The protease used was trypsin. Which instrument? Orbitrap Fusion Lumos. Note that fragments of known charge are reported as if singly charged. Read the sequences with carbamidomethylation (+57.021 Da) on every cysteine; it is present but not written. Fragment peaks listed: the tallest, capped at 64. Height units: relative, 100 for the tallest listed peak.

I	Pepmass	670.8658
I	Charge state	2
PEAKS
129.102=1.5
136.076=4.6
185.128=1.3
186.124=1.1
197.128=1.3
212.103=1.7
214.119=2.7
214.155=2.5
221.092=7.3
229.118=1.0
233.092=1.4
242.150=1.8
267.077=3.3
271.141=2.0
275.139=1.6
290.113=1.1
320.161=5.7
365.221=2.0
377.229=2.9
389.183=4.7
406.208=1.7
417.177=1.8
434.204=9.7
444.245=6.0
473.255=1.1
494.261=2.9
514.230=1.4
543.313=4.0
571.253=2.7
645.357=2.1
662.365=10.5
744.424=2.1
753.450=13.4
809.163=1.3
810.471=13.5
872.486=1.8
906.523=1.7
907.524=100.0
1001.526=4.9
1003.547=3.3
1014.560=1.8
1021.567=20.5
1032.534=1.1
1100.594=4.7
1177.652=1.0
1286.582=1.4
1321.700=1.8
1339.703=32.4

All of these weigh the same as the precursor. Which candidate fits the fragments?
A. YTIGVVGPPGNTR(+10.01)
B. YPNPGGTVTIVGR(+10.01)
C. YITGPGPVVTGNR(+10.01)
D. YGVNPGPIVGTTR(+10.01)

Answer: D
Tally of matched b and y ions: 2 for A, 3 for B, 2 for C and 12 for D.

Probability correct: 99%
Ion assignments:
907.524	y9
1021.567	y10
810.471	y8
753.450	y7
434.204	b4
221.092	b2
444.245	y4
320.161	b3
136.076	imm Y
543.313	y5
1003.547	y10-H2O
377.229	y7(2+)
214.119	int. VN
571.253	b6-NH3
271.141	int. GVN
365.221	int. PGPI
417.177	b4-NH3
212.103	int. NP
406.208	a4
514.230	b5-NH3
185.128	y1
186.124	int. VN-CO
1177.652	y12